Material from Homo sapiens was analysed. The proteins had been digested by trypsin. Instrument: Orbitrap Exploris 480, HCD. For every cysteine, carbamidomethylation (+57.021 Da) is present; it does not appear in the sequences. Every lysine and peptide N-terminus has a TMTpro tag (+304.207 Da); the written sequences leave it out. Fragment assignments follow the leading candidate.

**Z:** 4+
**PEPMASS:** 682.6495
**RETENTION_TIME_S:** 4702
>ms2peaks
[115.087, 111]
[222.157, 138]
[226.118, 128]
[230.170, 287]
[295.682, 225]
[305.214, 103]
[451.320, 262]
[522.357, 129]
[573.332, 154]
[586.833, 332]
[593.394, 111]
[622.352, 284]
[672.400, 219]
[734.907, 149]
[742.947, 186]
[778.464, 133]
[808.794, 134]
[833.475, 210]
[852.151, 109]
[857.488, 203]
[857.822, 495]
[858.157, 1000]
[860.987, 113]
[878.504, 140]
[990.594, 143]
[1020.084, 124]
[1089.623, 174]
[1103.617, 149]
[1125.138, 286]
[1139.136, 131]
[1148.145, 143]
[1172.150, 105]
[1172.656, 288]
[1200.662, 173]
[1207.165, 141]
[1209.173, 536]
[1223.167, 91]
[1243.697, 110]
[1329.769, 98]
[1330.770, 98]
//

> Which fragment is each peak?
ion	m/z
y1+ +K	451.320
y2+ +A	522.357
y3+ +A	593.394
y8+	990.594
y12++	742.947
y13++ +A	778.464
y15++ +AE	878.504
y18++ +PSV	1020.084
b2++ +ER	295.682
b8+	1172.656
b8++	586.833
b9+ +A	1243.697
b9++	622.352
b11++ +PQ	734.907
b19++	1103.617
b20++ +A	1139.136
b2-NH3+	573.332
b3-NH3+	672.400
b13-NH3++	860.987
internal-PQ	226.118
cleaved tag	305.214

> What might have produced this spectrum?
ERVPSVAEAPQLRPAGTAAAK - confident

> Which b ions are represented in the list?
b2, b8, b9, b11, b19 and b20.